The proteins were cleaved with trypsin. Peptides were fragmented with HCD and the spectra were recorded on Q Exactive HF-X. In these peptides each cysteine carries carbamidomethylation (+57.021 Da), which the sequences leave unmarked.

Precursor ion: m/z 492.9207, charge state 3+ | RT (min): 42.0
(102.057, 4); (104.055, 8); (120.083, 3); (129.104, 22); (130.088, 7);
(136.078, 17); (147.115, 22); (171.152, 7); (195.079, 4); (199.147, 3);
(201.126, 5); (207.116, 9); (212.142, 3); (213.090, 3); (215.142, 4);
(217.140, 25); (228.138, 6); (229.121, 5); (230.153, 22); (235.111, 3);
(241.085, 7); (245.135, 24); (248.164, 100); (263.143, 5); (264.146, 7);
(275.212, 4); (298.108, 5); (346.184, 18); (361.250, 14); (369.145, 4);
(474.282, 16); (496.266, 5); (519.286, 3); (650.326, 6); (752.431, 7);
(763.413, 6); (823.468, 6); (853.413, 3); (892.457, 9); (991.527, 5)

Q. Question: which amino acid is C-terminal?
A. Lysine (K)

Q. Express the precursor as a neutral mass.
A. The neutral mass is 1475.740 Da, from (m/z − 1.00728) × 3.

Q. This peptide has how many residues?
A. Its length is 13 residues.

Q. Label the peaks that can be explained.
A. 102.06 = a1 | 104.06 = imm M | 129.10 = y1-H2O | 130.09 = y1-NH3 | 147.12 = y1 | 228.14 = int GAV | 241.09 = b2-H2O | 275.21 = y2 | 298.11 = b3-H2O | 369.15 = b4-H2O | 496.27 = y8²⁺ | 519.29 = y4 | 650.33 = y5 | 763.41 = y6 | 892.46 = y7 | 991.53 = y8

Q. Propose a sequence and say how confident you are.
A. EEGAVVELMDEKK, 99%